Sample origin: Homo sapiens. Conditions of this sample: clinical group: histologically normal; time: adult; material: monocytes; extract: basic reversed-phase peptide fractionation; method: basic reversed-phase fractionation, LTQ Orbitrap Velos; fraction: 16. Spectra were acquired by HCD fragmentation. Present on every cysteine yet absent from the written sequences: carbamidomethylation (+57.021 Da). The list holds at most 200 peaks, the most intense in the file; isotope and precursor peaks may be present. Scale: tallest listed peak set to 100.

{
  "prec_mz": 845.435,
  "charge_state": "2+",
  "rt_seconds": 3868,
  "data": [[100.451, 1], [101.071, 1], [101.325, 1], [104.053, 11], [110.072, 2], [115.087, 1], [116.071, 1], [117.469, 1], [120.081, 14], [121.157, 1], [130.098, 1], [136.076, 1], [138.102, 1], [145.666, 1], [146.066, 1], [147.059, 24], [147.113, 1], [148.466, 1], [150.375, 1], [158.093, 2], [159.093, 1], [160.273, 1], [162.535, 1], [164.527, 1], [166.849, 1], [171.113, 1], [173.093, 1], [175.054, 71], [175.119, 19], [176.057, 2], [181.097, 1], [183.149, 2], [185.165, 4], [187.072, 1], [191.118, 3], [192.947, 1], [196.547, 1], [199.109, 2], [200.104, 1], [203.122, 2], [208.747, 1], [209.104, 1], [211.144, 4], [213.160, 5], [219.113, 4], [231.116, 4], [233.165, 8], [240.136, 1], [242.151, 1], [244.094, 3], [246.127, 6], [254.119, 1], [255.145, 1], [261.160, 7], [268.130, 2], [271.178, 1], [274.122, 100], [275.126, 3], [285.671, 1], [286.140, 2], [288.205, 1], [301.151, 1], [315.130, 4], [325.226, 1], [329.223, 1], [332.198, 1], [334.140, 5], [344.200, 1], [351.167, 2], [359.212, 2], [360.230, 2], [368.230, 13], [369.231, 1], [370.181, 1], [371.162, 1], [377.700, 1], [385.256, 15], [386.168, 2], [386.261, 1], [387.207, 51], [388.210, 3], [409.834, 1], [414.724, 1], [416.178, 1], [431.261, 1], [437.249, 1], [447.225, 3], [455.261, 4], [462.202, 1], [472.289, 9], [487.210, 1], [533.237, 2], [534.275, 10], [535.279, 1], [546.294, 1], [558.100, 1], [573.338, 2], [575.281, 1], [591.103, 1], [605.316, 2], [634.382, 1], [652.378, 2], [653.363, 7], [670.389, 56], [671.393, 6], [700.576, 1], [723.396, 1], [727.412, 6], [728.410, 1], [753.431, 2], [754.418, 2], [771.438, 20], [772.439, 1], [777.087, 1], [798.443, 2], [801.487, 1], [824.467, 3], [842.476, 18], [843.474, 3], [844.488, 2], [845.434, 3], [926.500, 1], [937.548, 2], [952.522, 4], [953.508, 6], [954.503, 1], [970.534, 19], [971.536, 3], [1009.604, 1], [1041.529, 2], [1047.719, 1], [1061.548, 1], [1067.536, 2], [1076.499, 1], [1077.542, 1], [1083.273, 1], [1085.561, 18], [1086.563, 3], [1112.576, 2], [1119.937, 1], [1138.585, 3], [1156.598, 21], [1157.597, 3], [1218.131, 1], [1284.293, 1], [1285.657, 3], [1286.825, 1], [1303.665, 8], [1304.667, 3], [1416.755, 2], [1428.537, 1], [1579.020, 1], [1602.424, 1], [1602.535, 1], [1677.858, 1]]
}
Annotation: 274.122 b2, 175.054 b1, 670.389 y6, 387.207 b3, 147.059 a1, 1156.598 y11, 771.438 y7, 175.119 y1, 970.534 y9, 842.476 y8, 1085.561 y10, 385.256 y3, 120.081 immonium F, 368.230 y3-17, 104.053 immonium M, 534.275 b4, 472.289 y4, 1303.665 y12, 233.165 int. LF-28, 261.160 int. LF, 653.363 y6-17, 671.393 y6 13C, 953.508 y9-17, 246.127 a2, 334.140 int. FAD, 213.160 int. VL, 185.165 int. VL-28, 455.261 y4-17, 315.130 int. ADQ, 219.113 int. FA, 952.522 y9-18, 211.144 int. PI, 1304.667 y12 13C, 1086.563 y10 13C, 388.210 b3 13C, 824.467 y8-18, 1157.597 y11 13C, 244.094 int. DQ, 843.474 y8 13C, 971.536 y9 13C, 845.434 precursor^2, 275.126 b2 13C, 447.225 int. LFAD, 191.118 int. FA-28, 1138.585 y11-18, 1285.657 y12-18, 286.140 int. PTS, 359.212 a3, 183.149 int. PI-28, 268.130 int. PTS-18, 753.431 y7-18, 1416.755 y13, 652.378 y6-18, 573.338 y5, 605.316 b5, 360.230 int. VLF, 158.093 y1-17, 176.057 b1 13C, 386.168 int. ADQA, 199.109 int. TP, 462.202 int. FADQ, 772.439 y7 13C, 101.071 immonium Q, 301.151 int. QAT, 332.198 int. LFA, 416.178 int. DQAT, 187.072 int. AD, 954.503 y9-17 13C, 535.279 b4 13C, 181.097 int. TP-18, 171.113 int. TP-28, 386.261 y3 13C, 173.093 int. AT, 369.231 y3-17 13C, 271.178 y2-17, 200.104 int. QA, 288.205 y2
Best candidate: (carb)-MVLFADQATPTSPIR, probability 0.99
PTMs: carbamylation on the N-terminus
Calculated monoisotopic mass: 1688.8556 Da
Precursor neutral mass: 1688.855 Da